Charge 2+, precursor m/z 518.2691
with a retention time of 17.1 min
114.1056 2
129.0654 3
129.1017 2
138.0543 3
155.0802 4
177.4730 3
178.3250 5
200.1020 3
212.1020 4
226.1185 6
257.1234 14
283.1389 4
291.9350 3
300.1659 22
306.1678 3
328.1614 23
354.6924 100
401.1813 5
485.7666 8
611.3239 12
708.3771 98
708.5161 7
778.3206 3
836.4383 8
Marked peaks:
611.3239	y7+
306.1678	y7++
708.3771	y8+
354.6924	y8++
836.4383	y10+
129.0654	b2+
200.1020	b3+
257.1234	b4+
328.1614	b5+
300.1659	a5+
155.0802	internal-GP
212.1020	internal-GPG
226.1185	internal-GAP
283.1389	internal-AGPG
Suggested sequence: GAAGAPPAGPGGR - highly likely
Formula: C43H70N16O14
Mass error: -2.0 ppm
Explained intensity: 88%
Bonds covered: 5 of 12
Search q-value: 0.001
Precursor neutral mass: 1034.524 Da
Order not shown by the fragments: G1-A2, P7-R13

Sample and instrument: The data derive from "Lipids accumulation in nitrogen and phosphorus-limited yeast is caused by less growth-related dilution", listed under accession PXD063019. The study's record names Yarrowia lipolytica and Rhodotorula toruloides. Recorded for this sample: strain: IFO0880; material: cells; method: label-free data-dependent acquisition, Orbitrap Fusion Lumos. Protease for the digest: trypsin. Spectra were acquired by HCD fragmentation.